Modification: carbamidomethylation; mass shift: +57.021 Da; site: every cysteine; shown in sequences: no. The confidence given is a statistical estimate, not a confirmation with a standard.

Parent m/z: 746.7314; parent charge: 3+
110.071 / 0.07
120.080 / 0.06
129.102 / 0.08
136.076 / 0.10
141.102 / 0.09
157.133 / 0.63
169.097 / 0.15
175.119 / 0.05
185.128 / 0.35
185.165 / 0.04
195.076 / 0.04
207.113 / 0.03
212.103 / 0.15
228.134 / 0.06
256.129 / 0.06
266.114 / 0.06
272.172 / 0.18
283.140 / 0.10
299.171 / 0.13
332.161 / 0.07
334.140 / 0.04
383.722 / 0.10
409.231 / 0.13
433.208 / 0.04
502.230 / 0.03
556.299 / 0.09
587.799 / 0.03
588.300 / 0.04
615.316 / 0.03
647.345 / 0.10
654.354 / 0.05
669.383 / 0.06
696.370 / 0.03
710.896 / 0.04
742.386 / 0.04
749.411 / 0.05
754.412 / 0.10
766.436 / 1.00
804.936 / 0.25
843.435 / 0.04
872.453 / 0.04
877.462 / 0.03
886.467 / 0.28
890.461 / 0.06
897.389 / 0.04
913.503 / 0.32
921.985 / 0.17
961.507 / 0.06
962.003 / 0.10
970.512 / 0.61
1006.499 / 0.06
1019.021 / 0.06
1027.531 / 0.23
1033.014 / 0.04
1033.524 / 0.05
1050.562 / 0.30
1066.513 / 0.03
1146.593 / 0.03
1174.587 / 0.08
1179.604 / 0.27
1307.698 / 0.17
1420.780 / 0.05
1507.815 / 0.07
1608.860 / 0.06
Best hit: AINPAYTSLKEHFPLFHPR
Reliability: 0.99
Modifications: none; Chemical formula: C106H156N28O26; Monoisotopic mass: 2237.1746 Da; Bond coverage: 17 of 18; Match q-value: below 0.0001; Observed mass: 2237.172 Da; Stretches of unproven order: A1-I2
Annotated peaks:
110.071 / 0.07 = imm. H
120.080 / 0.06 = imm. F
129.102 / 0.08 = none
136.076 / 0.10 = imm. Y
141.102 / 0.09 = internal-PA-CO
157.133 / 0.63 = a2
169.097 / 0.15 = internal-PA
175.119 / 0.05 = y1
185.128 / 0.35 = b2
185.165 / 0.04 = none
195.076 / 0.04 = none
207.113 / 0.03 = none
212.103 / 0.15 = internal-NP
228.134 / 0.06 = internal-IN
256.129 / 0.06 = none
266.114 / 0.06 = none
272.172 / 0.18 = y2
283.140 / 0.10 = internal-NPA
299.171 / 0.13 = b3
332.161 / 0.07 = internal-PAY
334.140 / 0.04 = none
383.722 / 0.10 = y6++
409.231 / 0.13 = y3
433.208 / 0.04 = internal-PAYT
502.230 / 0.03 = none
556.299 / 0.09 = y4
587.799 / 0.03 = none
588.300 / 0.04 = none
615.316 / 0.03 = none
647.345 / 0.10 = y16+++
654.354 / 0.05 = y10++
669.383 / 0.06 = y5
696.370 / 0.03 = none
710.896 / 0.04 = y11++
742.386 / 0.04 = none
749.411 / 0.05 = y6-NH3
754.412 / 0.10 = y12++
766.436 / 1.00 = y6
804.936 / 0.25 = y13++
843.435 / 0.04 = none
872.453 / 0.04 = none
877.462 / 0.03 = y14-H2O++
886.467 / 0.28 = y14++
890.461 / 0.06 = none
897.389 / 0.04 = none
913.503 / 0.32 = y7
921.985 / 0.17 = y15++
961.507 / 0.06 = y16-H2O++
962.003 / 0.10 = y16-NH3++
970.512 / 0.61 = y16++
1006.499 / 0.06 = none
1019.021 / 0.06 = y17-NH3++
1027.531 / 0.23 = y17++
1033.014 / 0.04 = none
1033.524 / 0.05 = none
1050.562 / 0.30 = y8
1066.513 / 0.03 = none
1146.593 / 0.03 = none
1174.587 / 0.08 = none
1179.604 / 0.27 = y9
1307.698 / 0.17 = y10
1420.780 / 0.05 = y11
1507.815 / 0.07 = y12
1608.860 / 0.06 = y13

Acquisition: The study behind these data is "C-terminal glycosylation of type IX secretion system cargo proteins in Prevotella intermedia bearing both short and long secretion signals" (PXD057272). The sample is from Prevotella intermedia ATCC 25611 = DSM 20706. The study characterises C-terminal glycosylation and signal cleavage of type IX secretion system cargo proteins in Prevotella intermedia, which carry short or long C-terminal signal domains. Membrane and outer membrane vesicle fractions were partially deglycosylated, separated by SDS-PAGE into gel segments and analysed by LC-MS/MS; culture fluid proteins below 10 kDa were analysed to locate cleavage sites. Sample details: strain: ATCC 25611; medium: brain-heart infusion and tryptic soy broth with hemin, vitamin K and cysteine; time: 24 h growth. Protease for the digest: trypsin. The peptides were measured on Orbitrap Fusion Lumos.